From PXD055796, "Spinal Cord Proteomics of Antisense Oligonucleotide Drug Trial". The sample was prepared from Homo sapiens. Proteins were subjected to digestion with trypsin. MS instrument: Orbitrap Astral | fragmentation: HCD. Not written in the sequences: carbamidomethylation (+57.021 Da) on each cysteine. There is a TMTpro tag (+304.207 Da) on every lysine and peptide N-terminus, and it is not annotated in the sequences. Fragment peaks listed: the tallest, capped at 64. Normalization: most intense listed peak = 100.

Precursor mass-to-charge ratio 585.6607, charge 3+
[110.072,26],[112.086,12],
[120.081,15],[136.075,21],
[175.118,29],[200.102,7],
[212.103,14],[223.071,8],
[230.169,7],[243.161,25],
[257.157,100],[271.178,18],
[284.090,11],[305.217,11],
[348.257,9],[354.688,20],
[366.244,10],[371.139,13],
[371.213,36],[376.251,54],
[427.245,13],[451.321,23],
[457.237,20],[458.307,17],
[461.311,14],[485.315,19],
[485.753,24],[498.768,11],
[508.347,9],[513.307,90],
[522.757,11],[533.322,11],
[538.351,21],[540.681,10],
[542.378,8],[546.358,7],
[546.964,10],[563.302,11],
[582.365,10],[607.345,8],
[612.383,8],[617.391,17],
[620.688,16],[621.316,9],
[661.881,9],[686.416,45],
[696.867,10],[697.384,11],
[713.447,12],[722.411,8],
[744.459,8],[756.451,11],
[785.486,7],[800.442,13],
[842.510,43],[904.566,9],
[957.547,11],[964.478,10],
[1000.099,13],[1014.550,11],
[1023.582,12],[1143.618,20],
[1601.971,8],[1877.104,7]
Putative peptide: AHVEGDGVVEGIIR (0.99)
PTMs: only the fixed ones
Elemental formula: C70[13C]7H128N20[15N]2O24
Precursor error: -2.5 ppm
Backbone bonds with an ion: 10 of 13
Source protein: Structural maintenance of chromosomes flexible hinge domain-containing protein 1 (SMCHD1, A6NHR9)
Species: Homo sapiens
Observed mass: 1753.960 Da
Interpreted peaks:
m/z 110.07: imm. H
m/z 112.09: imm. R-NH3
m/z 175.12: y1
m/z 257.16: b2 2+
m/z 271.18: y2-NH3
m/z 348.26: a1
m/z 371.21: b4 2+
m/z 376.25: b1
m/z 457.24: b6 2+
m/z 458.31: y4
m/z 485.32: a2
m/z 485.75: b7 2+
m/z 498.77: y10-H2O 2+
m/z 513.31: b2
m/z 563.30: y11-H2O 2+
m/z 612.38: b3
m/z 686.42: y6
m/z 785.49: y7
m/z 842.51: y8
m/z 957.55: y9
m/z 1014.55: y10